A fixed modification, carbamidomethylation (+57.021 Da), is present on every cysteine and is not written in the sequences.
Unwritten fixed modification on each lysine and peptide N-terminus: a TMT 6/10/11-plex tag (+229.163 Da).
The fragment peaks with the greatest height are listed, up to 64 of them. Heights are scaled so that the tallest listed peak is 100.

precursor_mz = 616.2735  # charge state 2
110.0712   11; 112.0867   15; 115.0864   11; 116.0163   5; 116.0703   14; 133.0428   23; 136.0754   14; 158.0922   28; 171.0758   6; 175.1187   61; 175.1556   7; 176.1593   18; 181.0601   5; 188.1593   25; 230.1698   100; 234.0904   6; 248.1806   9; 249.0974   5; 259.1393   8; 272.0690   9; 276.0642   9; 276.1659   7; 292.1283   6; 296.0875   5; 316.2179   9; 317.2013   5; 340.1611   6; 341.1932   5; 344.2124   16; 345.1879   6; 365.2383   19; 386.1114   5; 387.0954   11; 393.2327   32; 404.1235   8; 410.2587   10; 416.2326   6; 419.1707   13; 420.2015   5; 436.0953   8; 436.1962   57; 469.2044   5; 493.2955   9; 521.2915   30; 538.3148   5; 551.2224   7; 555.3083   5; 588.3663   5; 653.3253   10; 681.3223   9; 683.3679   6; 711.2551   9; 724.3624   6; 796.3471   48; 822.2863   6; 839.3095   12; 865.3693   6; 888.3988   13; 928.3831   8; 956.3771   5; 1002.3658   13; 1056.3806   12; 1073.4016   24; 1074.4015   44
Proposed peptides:
1. YQCDCTR	confident
Calculated mass: 1230.5324 Da | Error: +0.0 ppm | Bond coverage: 6 of 6 | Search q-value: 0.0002 | Protein match: Prostaglandin G/H synthase 1 (PTGS1, P23219) | Taxon: Homo sapiens
Peak assignments:
- 230.17: tag ion
- 175.12: y1
- 436.20: y3
- 796.35: b4
- 393.23: b1
- 521.29: b2
- 158.09: y1-NH3
- 133.04: imm C(cam)
- 365.24: a1
- 112.09: imm R-NH3
- 136.08: imm Y
- 419.17: y3-NH3
- 839.31: y6
- 653.33: a3
- 276.06: int CD
- 681.32: b3
- 493.30: a2
- 711.26: y5
- 928.38: a5
- 259.14: y2-NH3
- 404.12: int QCD
- 436.10: int CDC
- 276.17: y2
- 551.22: y4
- 822.29: y6-NH3
- 956.38: b5
Looks chimeric with: NPGGQEMNR, charge 2, m/z 616.30; its peaks: y3 420.20, b4 555.31, b5 683.37, y8 888.40

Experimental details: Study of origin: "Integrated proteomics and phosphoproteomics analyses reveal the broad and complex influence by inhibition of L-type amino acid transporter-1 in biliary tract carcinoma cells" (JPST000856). Organism: Homo sapiens. Cleavage enzyme: trypsin. Tandem mass spectra were obtained on Q Exactive.